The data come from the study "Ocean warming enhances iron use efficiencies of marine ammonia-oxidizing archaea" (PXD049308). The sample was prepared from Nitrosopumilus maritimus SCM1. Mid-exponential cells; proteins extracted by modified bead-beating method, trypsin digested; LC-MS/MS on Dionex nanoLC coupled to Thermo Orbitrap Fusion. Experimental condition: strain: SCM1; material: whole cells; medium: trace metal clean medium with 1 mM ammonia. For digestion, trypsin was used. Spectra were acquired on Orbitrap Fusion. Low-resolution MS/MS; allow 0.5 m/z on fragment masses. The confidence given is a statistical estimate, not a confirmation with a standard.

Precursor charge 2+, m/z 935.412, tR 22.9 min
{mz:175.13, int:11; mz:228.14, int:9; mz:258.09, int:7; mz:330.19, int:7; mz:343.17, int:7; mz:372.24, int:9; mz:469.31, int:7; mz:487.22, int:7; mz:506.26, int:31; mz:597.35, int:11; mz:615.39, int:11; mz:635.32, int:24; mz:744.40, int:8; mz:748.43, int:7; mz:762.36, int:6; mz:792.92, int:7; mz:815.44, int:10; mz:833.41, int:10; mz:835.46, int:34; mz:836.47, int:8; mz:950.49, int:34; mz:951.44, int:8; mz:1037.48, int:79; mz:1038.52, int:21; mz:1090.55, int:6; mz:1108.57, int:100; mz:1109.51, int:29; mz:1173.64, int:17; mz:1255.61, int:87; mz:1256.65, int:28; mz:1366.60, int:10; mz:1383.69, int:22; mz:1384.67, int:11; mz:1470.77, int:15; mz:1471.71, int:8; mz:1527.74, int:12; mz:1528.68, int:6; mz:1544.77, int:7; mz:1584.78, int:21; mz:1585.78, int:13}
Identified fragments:
y1 +R 175.13
y4 +SED 506.26
y5 +E 635.32
y6 +L 748.43
y7 +S 835.46
y8 +D 950.49
y9 +S 1037.48
y10 +A 1108.57
y11 +F 1255.61
y12 +Q 1383.69
y13 +S 1470.77
y14 +G 1527.74
y15 +G 1584.78
y15++ 792.92
b4 343.17
b6 +GS 487.22
b7 +Q 615.39
b8 +F 762.36
b9 +A 833.41
y10-H2O 1090.55
y12-NH3 1366.60
b6-H2O 469.31
b7-H2O 597.35
b8-H2O 744.40
b9-H2O 815.44
a3 258.09
a5 372.24
y7 M+1 836.47
y8 M+1 951.44
y9 M+1 1038.52
y10 M+1 1109.51
y11 M+1 1256.65
y12 M+1 1384.67
y13 M+1 1471.71
y14 M+1 1528.68
y15 M+1 1585.78
Proposed peptide: DGIGGSQFASDSLESEDR (99%)
Modifications: none
Formula: C75H116N22O34
Calculated mass: 1868.8024 Da
Explained intensity: 95%
Bond coverage: 13 of 17
Stretches of unproven order: D1-I3, S15-D17